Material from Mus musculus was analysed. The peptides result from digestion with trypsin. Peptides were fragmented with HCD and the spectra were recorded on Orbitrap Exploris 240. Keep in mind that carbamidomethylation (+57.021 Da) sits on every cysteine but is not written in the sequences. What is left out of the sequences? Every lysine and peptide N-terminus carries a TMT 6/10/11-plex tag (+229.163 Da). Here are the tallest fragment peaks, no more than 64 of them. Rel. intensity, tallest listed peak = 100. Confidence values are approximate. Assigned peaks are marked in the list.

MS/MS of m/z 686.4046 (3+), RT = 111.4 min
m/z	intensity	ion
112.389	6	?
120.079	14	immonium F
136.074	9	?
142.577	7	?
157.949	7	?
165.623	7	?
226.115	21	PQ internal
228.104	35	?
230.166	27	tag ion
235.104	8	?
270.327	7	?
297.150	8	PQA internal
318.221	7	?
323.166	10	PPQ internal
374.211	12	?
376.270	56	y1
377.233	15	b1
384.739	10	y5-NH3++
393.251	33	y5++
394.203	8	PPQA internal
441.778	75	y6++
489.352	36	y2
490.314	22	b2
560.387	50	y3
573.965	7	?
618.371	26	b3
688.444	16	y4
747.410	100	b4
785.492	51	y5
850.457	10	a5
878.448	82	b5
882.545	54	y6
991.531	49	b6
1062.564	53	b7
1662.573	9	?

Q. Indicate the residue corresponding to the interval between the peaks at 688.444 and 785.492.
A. Measured gap 97.048 versus residue mass 97.053: a match to proline (P).

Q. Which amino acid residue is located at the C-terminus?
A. It is lysine (K).

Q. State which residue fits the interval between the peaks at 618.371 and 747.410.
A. Gap of 129.039 observed, consistent with residue mass 129.043 for glutamate (E).

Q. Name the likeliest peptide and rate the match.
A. FLQEMLAIPPQAIK (confidence 99%)

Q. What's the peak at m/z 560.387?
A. Ion: y3. m/z: 560.387. Corresponds to the last 3 residues (AIK), charge 1+.